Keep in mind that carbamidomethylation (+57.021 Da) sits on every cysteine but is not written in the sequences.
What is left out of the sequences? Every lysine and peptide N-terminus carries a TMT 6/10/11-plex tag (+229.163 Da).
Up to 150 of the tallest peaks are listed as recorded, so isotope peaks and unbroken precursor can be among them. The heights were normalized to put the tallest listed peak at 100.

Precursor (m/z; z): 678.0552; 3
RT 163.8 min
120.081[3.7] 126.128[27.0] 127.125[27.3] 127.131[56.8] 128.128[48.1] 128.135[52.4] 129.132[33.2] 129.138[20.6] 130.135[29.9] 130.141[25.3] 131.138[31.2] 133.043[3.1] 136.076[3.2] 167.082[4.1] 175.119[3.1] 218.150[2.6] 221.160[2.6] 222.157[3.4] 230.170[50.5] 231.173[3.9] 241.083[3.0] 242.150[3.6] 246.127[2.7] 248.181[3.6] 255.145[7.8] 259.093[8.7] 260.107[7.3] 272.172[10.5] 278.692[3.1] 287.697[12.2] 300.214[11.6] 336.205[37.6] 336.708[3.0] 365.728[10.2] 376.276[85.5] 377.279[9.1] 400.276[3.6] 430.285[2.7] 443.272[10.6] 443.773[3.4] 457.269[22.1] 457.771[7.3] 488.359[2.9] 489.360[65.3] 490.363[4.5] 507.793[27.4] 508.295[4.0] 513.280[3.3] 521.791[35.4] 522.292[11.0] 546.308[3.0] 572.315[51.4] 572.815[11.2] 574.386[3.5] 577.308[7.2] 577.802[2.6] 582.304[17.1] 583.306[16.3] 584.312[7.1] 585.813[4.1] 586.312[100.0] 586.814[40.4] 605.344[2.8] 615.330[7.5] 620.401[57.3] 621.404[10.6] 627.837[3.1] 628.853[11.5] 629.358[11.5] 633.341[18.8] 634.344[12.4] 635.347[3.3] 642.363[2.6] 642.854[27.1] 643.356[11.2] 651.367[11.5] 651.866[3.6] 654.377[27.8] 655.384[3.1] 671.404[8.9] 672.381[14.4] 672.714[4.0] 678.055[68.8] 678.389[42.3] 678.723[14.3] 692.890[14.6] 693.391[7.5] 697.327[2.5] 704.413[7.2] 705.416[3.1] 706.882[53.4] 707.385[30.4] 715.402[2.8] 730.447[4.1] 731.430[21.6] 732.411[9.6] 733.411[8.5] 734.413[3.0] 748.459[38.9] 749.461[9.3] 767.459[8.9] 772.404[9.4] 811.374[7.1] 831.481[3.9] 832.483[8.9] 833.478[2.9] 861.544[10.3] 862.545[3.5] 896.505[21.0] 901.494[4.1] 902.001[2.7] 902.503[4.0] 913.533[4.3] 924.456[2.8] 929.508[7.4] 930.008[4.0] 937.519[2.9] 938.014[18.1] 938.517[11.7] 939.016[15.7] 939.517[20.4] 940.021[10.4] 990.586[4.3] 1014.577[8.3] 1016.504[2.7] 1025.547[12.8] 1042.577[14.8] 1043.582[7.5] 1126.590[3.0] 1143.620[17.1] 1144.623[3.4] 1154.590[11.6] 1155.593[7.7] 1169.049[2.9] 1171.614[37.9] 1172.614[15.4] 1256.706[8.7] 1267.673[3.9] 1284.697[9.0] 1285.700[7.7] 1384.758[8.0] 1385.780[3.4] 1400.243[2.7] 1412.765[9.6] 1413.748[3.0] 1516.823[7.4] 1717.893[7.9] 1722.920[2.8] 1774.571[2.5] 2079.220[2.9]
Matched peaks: 126.128 [reporter], 127.125 [reporter], 127.131 [reporter], 128.128 [reporter], 128.135 [reporter], 129.132 [reporter], 129.138 [reporter], 130.135 [reporter], 130.141 [reporter], 131.138 [reporter], 230.170 [cleaved tag], 231.173 [cleaved tag isotope], 241.083 [internal EE-H2O], 242.150 [internal IQ], 259.093 [internal EE], 260.107 [internal QM], 278.692 [b(3) 2+], 336.205 [b(4) 2+], 336.708 [b(4) 2+ isotope], 376.276 [y(1)], 377.279 [y(1) isotope], 400.276 [b(2)], 457.269 [b(6) 2+], 457.771 [b(6) 2+ isotope], 489.360 [y(2)], 490.363 [y(2) isotope], 513.280 [b(7)-NH3 2+], 521.791 [b(7) 2+], 522.292 [b(7) 2+ isotope], 577.308 [b(8)-H2O 2+], 586.312 [b(8) 2+], 586.814 [b(8) 2+ isotope], 620.401 [y(3)], 621.404 [y(3) isotope], 642.854 [b(9) 2+], 643.356 [b(9) 2+ isotope], 654.377 [b(4)-NH3], 655.384 [b(4)-NH3 isotope], 671.404 [b(4)], 672.381 [parent-NH3 3+], 672.714 [parent-NH3 3+ isotope], 678.055 [parent 3+], 678.389 [parent 3+ isotope], 678.723 [parent 3+ 2nd isotope], 706.882 [b(10) 2+], 707.385 [b(10) 2+ isotope], 730.447 [y(4)-H2O], 731.430 [y(4)-NH3], 748.459 [y(4)], 749.461 [y(4) isotope], 767.459 [b(5)-NH3], 772.404 [b(11) 2+], 861.544 [y(5)], 862.545 [y(5) isotope], 896.505 [b(6)-NH3], 913.533 [b(6)], 990.586 [y(6)], 1014.577 [a(7)], 1025.547 [b(7)-NH3], 1042.577 [b(7)], 1043.582 [b(7) isotope], 1143.620 [a(8)], 1144.623 [a(8) isotope], 1154.590 [b(8)-NH3], 1155.593 [b(8)-NH3 isotope], 1171.614 [b(8)], 1172.614 [b(8) isotope], 1256.706 [a(9)], 1267.673 [b(9)-NH3], 1284.697 [b(9)], 1285.700 [b(9) isotope], 1384.758 [a(10)], 1412.765 [b(10)]
Call: GLRDLEEEIQMLK [0.99]
PTMs: only the fixed ones; Precursor mass error: -0.1 ppm; Matched intensity: 73%; From protein: ELKS/Rab6-interacting/CAST family member 1 (ERC1, Q8IUD2)

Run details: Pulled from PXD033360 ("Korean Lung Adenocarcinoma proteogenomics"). The sample is from Homo sapiens. Conditions of this sample: material: lung tissue; clinical group: never-smoker lung adenocarcinoma without EGFR or ALK alteration; extract: tryptic peptides, high-pH reversed-phase fraction, global proteome; fraction: 10. Enzyme: trypsin. Acquisition: HCD on Q Exactive.